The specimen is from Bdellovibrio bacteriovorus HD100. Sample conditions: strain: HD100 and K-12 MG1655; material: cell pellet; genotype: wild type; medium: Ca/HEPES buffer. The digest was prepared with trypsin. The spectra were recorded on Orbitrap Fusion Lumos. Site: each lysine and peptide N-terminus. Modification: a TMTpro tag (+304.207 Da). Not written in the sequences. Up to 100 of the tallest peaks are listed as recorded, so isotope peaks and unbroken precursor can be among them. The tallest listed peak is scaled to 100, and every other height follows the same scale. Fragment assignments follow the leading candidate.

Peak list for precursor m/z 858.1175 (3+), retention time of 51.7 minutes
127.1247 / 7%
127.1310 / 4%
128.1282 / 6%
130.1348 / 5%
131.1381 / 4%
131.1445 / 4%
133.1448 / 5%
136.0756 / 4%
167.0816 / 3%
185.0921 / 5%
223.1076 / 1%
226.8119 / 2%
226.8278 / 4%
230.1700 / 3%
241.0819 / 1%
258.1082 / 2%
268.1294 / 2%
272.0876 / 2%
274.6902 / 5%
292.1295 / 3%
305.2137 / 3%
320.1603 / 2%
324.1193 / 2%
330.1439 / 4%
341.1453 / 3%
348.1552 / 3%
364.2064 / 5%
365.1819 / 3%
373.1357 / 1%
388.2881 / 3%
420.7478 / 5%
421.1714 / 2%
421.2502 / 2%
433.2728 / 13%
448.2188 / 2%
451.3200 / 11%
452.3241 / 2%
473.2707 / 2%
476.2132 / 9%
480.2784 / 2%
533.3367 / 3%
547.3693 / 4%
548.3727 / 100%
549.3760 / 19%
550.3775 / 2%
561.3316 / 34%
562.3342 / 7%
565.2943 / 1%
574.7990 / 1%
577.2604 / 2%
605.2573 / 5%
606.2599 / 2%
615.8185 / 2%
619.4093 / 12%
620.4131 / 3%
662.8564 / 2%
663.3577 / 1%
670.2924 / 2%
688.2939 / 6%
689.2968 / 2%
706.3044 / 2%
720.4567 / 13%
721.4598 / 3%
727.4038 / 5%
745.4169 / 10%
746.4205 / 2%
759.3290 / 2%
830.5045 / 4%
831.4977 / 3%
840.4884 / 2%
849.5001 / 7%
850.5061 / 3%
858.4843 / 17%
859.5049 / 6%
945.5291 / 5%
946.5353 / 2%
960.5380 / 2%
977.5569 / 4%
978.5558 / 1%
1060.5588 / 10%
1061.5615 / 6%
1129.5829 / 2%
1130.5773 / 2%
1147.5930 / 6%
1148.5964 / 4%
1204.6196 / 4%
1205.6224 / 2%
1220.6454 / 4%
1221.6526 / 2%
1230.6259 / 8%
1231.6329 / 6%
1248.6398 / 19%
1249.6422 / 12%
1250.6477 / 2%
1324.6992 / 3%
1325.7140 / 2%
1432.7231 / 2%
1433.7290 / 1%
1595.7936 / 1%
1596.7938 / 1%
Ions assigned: y1 +K = 451.3200; y2 +P = 548.3727; y2²⁺ = 274.6902; y3 +A = 619.4093; y4 +T = 720.4567; y5 +E = 849.5001; y6 +Q = 977.5569; y9 +PSY = 1324.6992; y9²⁺ = 662.8564; b1 +Q = 433.2728; b2 +Q = 561.3316; b4 +PS = 745.4169; b6 +IS = 945.5291; b7 +D = 1060.5588; b8 +S = 1147.5930; b9 +T = 1248.6398; b11 +PS = 1432.7231; b12 +Y = 1595.7936; y6-NH3 = 960.5380; y6-H2O²⁺ = 480.2784; b4-H2O = 727.4038; b5-H2O = 840.4884; b8-H2O = 1129.5829; b9-H2O = 1230.6259; a2 = 533.3367; a9 = 1220.6454; int(PS-H2O) = 167.0816; int(PS) = 185.0921; int(QE) = 258.1082; int(YQ) = 292.1295; int(PSY-H2O) = 330.1439; int(PSY) = 348.1552; int(YQE) = 421.1714; int(PSYQ) = 476.2132; int(PSYQE) = 605.2573; int(PSYQET) = 706.3044; imm. Y = 136.0756; tag ion = 305.2137; reporter = 127.1247; reporter = 127.1310; reporter = 128.1282; reporter = 130.1348; reporter = 131.1381; reporter = 131.1445; reporter = 133.1448; y1 13C = 452.3241; y2 13C = 549.3760; y2 13C2 = 550.3775; b2 13C = 562.3342; int(PSYQE) 13C = 606.2599; y3 13C = 620.4131; y9²⁺ 13C = 663.3577; y4 13C = 721.4598; b4 13C = 746.4205; y5 13C = 850.5061; b6 13C = 946.5353; y6 13C = 978.5558; b7 13C = 1061.5615; b8-H2O 13C = 1130.5773; b8 13C = 1148.5964; a9 13C = 1221.6526; b9-H2O 13C = 1231.6329; b9 13C = 1249.6422; b9 13C2 = 1250.6477; y9 13C = 1325.7140; b11 13C = 1433.7290; b12 13C = 1596.7938
Call: QQPSISDSTPSYQETAPK (confident, 99%)
PTMs: only the fixed ones
Intensity explained: 82%
Protein: Outer membrane beta-barrel domain-containing protein (Bd0829, Q6MPL9)
Species: Bdellovibrio bacteriovorus
Order taken from the database: P3-S4, I5-S6, P10-S11